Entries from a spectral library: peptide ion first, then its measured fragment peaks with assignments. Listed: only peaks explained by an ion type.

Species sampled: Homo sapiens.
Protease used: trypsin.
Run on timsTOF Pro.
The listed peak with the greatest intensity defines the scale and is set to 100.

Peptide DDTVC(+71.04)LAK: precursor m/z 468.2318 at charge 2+
231.07=5.1 [b2];
314.10=11.4 [b3-H2O];
331.24=17.0 [y3];
359.17=14.4 [internal-C(+71.04)LA];
387.21=4.8 [internal-VC(+71.04)L];
413.17=5.1 [b4-H2O];
505.28=100.0 [y4];
604.35=70.8 [y5];
705.40=79.7 [y6];
820.42=5.9 [y7]
Confidence: 0.99

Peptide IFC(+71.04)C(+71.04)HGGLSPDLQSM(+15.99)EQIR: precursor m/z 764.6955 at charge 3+
435.21=6.8 [b3];
521.74=12.7 [b9-H2O^2];
545.30=6.6 [y4];
607.79=8.5 [y10-H2O^2];
608.29=11.1 [y10-NH3^2];
651.81=9.9 [y11-NH3^2];
692.34=20.5 [y5];
743.36=12.6 [precursor-CH4SO^3];
748.34=6.1 [b13-H2O^2];
761.36=5.1 [y6-H2O];
779.37=100.0 [y6];
791.86=4.3 [b14-H2O^2];
860.35=15.7 [b7];
890.41=11.8 [y7-NH3];
907.43=56.5 [y7];
973.44=33.8 [b8];
1020.52=8.4 [y8];
1042.46=18.0 [b9-H2O];
1060.47=70.0 [b9];
1135.55=5.7 [y9];
1232.59=92.0 [y10];
1272.55=54.4 [b11];
1319.63=13.8 [y11];
1357.64=14.6 [a12];
1385.63=8.3 [b12];
1513.70=29.7 [b13];
2014.89=9.4 [y17-NH3];
2031.91=31.4 [y17];
2178.97=12.0 [y18];
2292.06=44.9 [precursor]
Confidence: 0.99

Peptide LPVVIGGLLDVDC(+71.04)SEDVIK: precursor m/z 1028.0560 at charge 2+
310.21=3.2 [b3];
409.28=4.3 [b4];
522.37=4.6 [b5];
579.38=3.7 [b6];
636.41=1.7 [b7];
749.49=1.5 [b8];
862.58=2.5 [b9];
922.99=1.2 [y17^2];
977.60=1.9 [b10];
979.45=3.0 [y8];
1076.66=2.0 [b11];
1078.50=1.3 [y9];
1193.54=3.8 [y10];
1306.61=2.1 [y11];
1515.76=1.8 [y14-H2O];
1533.73=4.7 [y14];
1646.83=2.8 [y15];
2055.10=100.0 [precursor]
Confidence: 0.99

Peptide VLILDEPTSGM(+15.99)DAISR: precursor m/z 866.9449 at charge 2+
326.25=13.1 [b3];
429.24=7.0 [y4-NH3];
439.33=4.5 [b4];
455.28=5.9 [internal-LILD];
554.36=19.8 [b5];
683.40=26.9 [b6];
765.36=13.8 [y7];
852.38=9.7 [y8];
953.43=12.2 [y9];
1032.48=5.2 [y10-H2O];
1050.49=100.0 [y10];
1179.53=14.5 [y11];
1294.56=25.9 [y12];
1407.65=31.8 [y13];
1520.72=20.2 [y14];
1732.89=25.9 [precursor]
Confidence: 0.99